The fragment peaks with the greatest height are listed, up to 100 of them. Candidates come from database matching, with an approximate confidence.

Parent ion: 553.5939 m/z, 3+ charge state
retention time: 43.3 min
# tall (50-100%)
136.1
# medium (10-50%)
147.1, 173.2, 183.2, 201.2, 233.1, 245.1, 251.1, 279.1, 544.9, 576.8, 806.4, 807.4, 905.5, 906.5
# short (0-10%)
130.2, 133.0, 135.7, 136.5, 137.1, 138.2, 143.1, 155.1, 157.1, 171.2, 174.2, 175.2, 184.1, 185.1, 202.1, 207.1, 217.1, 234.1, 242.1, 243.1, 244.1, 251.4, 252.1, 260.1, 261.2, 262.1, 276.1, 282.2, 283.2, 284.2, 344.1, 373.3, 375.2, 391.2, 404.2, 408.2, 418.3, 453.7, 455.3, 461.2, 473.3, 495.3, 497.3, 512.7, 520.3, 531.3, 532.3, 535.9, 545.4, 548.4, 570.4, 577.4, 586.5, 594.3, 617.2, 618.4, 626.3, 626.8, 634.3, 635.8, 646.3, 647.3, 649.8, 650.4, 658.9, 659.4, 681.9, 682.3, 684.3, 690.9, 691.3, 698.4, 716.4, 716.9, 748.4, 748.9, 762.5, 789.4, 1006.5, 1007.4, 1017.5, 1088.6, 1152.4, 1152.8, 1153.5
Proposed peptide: YDEVGGEM[Oxidation]KNM[Oxidation]LIK
Probability correct: 0.99
Modified residues: oxidation on M8 and oxidation on M11 | Chemical formula: C70H115N17O25S2 | Mass error: -5.6 ppm | Intensity explained: 35% | Cleavages seen: 10 of 13 | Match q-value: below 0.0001 | Protein match: Tr-type G domain-containing protein (AB1Y20_019518, A0AB34JRC3) | Residues: 177-190 | Species: Prymnesium parvum
Fragment annotation: 136.1: imm. Y, 279.1: b2, 251.1: a2, 147.1: y1, 576.8: y10^2, 1007.4: b9-H2O, 408.2: b3, 260.1: y2, 690.9: y12^2, 626.3: y11^2, 634.3: y5, 548.4: y9^2, 570.4: b10^2, 373.3: y3, 762.5: y6, 520.3: y4

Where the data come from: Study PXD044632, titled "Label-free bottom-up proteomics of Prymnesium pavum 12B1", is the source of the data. Sample from Prymnesium parvum. Sample details: strain: 12B1; material: lyophilized cell pellet; extract: tryptic peptides (urea/SDS lysate). Proteolysis: trypsin. MS/MS on Orbitrap Fusion, fragmentation by HCD. The fragment scans are low resolution (about ±0.5 m/z).